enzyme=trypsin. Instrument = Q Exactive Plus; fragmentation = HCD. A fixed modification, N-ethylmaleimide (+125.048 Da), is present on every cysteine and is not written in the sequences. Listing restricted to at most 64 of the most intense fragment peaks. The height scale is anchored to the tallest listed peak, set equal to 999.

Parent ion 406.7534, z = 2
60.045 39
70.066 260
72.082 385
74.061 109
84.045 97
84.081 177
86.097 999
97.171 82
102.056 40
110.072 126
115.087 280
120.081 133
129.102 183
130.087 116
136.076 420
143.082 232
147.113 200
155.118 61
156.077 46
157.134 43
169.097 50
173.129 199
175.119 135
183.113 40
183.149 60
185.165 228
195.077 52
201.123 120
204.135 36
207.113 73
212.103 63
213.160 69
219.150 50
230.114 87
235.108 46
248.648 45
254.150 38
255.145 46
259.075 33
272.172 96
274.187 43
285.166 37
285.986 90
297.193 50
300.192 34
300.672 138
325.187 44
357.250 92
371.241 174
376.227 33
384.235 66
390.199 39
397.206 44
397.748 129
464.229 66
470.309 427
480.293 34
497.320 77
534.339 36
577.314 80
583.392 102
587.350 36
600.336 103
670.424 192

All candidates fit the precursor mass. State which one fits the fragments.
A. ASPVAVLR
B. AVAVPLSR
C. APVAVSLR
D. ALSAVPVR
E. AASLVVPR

E, i.e. AASLVVPR.

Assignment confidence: almost certain
Annotation:
* 86.097 = immonium L/I
* 470.309 = y4+
* 72.082 = immonium V
* 115.087 = a2+
* 70.066 = immonium P
* 143.082 = b2+
* 185.165 = int. LV-CO
* 173.129 = int. SL-CO
* 670.424 = y6+
* 371.241 = y3+
* 175.119 = y1+
* 397.748 = precursor-H2O++
* 201.123 = int. SL
* 583.392 = y5+
* 272.172 = y2+
* 230.114 = b3+
* 213.160 = int. LV
* 212.103 = b3-H2O+
* 255.145 = y2-NH3+
* 325.187 = b4-H2O+
* 183.113 = int. SL-H2O
* 60.045 = immonium S
* 300.192 = int. SLV